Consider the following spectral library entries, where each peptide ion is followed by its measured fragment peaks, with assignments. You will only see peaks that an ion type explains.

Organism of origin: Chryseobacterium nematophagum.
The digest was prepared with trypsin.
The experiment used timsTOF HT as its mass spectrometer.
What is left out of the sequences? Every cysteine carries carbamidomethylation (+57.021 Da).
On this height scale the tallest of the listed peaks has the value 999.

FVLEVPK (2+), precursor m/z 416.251
    197.128/14 [int. VP]
    219.150/48 [a2]
    244.166/88 [y2]
    247.141/13 [b2]
    293.189/15 [y5++]
    325.223/13 [y3-H2O]
    326.205/16 [y3-NH3]
    342.204/121 [int. VLE]
    343.237/130 [y3]
    441.276/13 [int. VLEV]
    454.266/31 [y4-H2O]
    472.271/36 [y4]
    489.277/30 [b4]
    567.351/19 [y5-H2O]
    585.364/999 [y5]
    684.429/279 [y6]
Probability correct: 0.99

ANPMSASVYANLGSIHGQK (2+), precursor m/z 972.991
    332.194/59 [y3]
    349.148/16 [int. YAN]
    387.167/50 [int. PMSA]
    414.182/63 [b4]
    469.252/170 [y4]
    474.201/21 [int. PMSAS]
    483.206/57 [b5-H2O]
    484.181/19 [b5-NH3]
    501.214/74 [b5]
    544.252/22 [a6]
    554.241/79 [b6-H2O]
    572.251/135 [b6]
    582.343/40 [y5]
    641.277/90 [b7-H2O]
    659.282/100 [b7]
    669.367/75 [y6]
    687.362/28 [y13++]
    726.390/181 [y7]
    740.345/82 [b8-H2O]
    758.355/110 [b8]
    807.400/24 [b16++]
    839.473/62 [y8]
    871.452/42 [y17-H2O++]
    903.407/46 [b9-H2O]
    921.410/52 [b9]
    953.514/244 [y9]
    964.476/53 [precursor-NH3++]
    1024.549/255 [y10]
    1187.618/155 [y11]
    1188.621/178 [y11 13C]
    1219.574/51 [b12]
    1286.690/40 [y12]
    1355.686/18 [y13-H2O]
    1373.705/147 [y13]
    1444.746/80 [y14]
    1531.785/49 [y15]
    1741.872/134 [y17-H2O]
    1759.881/999 [y17]
    1873.912/107 [y18]
Probability correct: 0.99

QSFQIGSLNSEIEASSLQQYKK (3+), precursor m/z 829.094
    276.134/55 [int. FQ]
    345.156/55 [b3-H2O]
    363.166/122 [b3]
    473.213/36 [b4-H2O]
    474.200/125 [b4-NH3]
    491.226/173 [b4]
    566.329/46 [y4]
    576.316/31 [a5]
    604.312/108 [b5]
    647.856/48 [y11++]
    694.391/58 [y5]
    807.469/58 [y6]
    812.915/120 [y14++]
    894.506/102 [y7]
    932.477/65 [y17-H2O++]
    941.481/697 [y17++]
    981.537/179 [y8]
    998.024/109 [y18++]
    998.535/155 [y18++ 13C]
    1181.619/165 [y10]
    1191.560/51 [b11]
    1415.669/41 [b13-H2O]
    1510.777/70 [y13]
    1737.906/143 [y15]
    1824.927/104 [y16]
    1881.954/999 [y17]
    1977.022/45 [y18-H2O]
    2105.087/37 [y19-H2O]
    2106.076/201 [y19-NH3]
    2123.101/283 [y19]
    2252.162/40 [y20-H2O]
    2253.125/49 [y20-NH3]
    2270.161/227 [y20]
    2357.199/133 [y21]
Probability correct: 0.99